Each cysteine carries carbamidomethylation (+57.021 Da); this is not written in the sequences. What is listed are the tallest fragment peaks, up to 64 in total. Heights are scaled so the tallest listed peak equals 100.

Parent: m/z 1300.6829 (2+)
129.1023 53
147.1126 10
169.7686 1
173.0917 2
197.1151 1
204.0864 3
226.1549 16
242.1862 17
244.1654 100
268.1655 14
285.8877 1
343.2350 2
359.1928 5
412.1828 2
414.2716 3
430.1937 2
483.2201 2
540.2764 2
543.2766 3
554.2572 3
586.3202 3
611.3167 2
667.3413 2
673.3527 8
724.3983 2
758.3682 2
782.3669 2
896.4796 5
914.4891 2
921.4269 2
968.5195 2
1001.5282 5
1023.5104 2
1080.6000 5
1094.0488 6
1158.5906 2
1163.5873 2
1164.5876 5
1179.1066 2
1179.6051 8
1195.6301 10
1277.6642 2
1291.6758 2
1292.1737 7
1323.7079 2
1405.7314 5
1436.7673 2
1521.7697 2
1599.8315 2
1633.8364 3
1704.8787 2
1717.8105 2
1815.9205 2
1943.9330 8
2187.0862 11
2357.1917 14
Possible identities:
1. ATLKPEGQAALDQLYSQLSNLDPK [0.99]
Calculated mass: 2599.3493 Da | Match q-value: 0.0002
Fragment ions: 244.1654 y2+ | 129.1023 y1-H2O+ | 242.1862 int(LK) | 226.1549 y2-H2O+ | 2357.1917 b22+ | 268.1655 b3-H2O+ | 2187.0862 y20+ | 1195.6301 b12+ | 147.1126 y1+ | 673.3527 y6+ | 1292.1737 parent-NH3++ | 1094.0488 y20++ | 359.1928 y3+ | 1405.7314 y12+ | 896.4796 b9+ | 1080.6000 b11+ | 1001.5282 y9+ | 1164.5876 y10+ | 1633.8364 y14+ | 554.2572 int(PEGQAA) | 586.3202 y5+ | 414.2716 b4+ | 1704.8787 y15+ | 1179.1066 b22++ | 1277.6642 y11+ | 1436.7673 b14+ | 1599.8315 b15+ | 430.1937 int(SNLD) | 343.2350 int(TLK) | 412.1828 int(PEGQ) | 1291.6758 parent-H2O++ | 483.2201 int(PEGQA) | 1323.7079 b13+ | 914.4891 y8+ | 173.0917 b2+

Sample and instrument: For digestion, trypsin was used. Spectra from Q Exactive HF.